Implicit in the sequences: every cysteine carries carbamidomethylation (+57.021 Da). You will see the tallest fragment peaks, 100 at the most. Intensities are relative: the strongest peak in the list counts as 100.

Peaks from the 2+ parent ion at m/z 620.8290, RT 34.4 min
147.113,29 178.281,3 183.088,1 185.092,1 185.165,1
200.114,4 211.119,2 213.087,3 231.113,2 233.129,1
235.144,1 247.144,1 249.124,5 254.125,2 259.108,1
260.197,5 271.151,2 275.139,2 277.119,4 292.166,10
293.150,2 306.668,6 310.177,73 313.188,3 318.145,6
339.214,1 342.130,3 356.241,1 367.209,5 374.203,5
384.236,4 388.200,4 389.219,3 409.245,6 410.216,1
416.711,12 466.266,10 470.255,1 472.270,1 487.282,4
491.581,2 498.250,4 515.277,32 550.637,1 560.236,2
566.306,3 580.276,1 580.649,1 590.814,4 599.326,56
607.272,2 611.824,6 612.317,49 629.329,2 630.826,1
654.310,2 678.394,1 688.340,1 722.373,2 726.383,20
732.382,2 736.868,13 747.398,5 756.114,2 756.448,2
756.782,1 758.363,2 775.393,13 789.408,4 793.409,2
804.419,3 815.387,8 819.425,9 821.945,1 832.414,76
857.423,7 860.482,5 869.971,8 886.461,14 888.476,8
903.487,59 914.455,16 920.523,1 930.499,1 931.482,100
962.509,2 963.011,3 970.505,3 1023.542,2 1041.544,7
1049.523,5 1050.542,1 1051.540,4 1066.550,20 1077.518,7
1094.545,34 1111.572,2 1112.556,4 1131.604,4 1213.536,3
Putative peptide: (+43.01)-RAIMPYGVYK
Estimated confidence: very likely, 90%
Mods: carbamylation on the N-terminus; Formula: C57H89N15O14S; Calculated mass: 1239.6434 Da; Error: +0.0 ppm; Explained intensity: 68%; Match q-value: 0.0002; From protein: Arginyl-tRNA--protein transferase 1 (ATE1, O95260); Position in protein: 477-486; Species: Homo sapiens
What each peak is: {"y1": 147.113, "b1": 200.114, "b2-NH3": 254.125, "b2": 271.151, "y2-H2O": 292.166, "y2-NH3": 293.150, "b5 2+": 306.668, "y2": 310.177, "internal PYG": 318.145, "a3": 356.241, "b3-NH3": 367.209, "b3": 384.236, "b6 2+": 388.200, "y3": 409.245, "b7 2+": 416.711, "y4": 466.266, "a4": 487.282, "b4-NH3": 498.250, "b4": 515.277, "internal PYGVY": 580.276, "precursor-H2O 2+": 611.824, "y5": 629.329, "y6": 726.383, "a6": 747.398, "b6-NH3": 758.363, "b6": 775.393, "a7": 804.419, "b7-NH3": 815.387, "b7": 832.414, "y7": 857.423, "a8": 903.487, "b8-NH3": 914.455, "b8": 931.482, "y8": 970.505, "y9": 1041.544, "a9": 1066.550, "b9-NH3": 1077.518, "b9": 1094.545}

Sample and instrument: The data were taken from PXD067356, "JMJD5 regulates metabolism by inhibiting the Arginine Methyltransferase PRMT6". Organisms in this study: Homo sapiens and Mus musculus. The sample: genotype: JMJD5 wild type. Proteins were subjected to digestion with trypsin. Fragmentation by HCD; spectra measured on Orbitrap Fusion Lumos.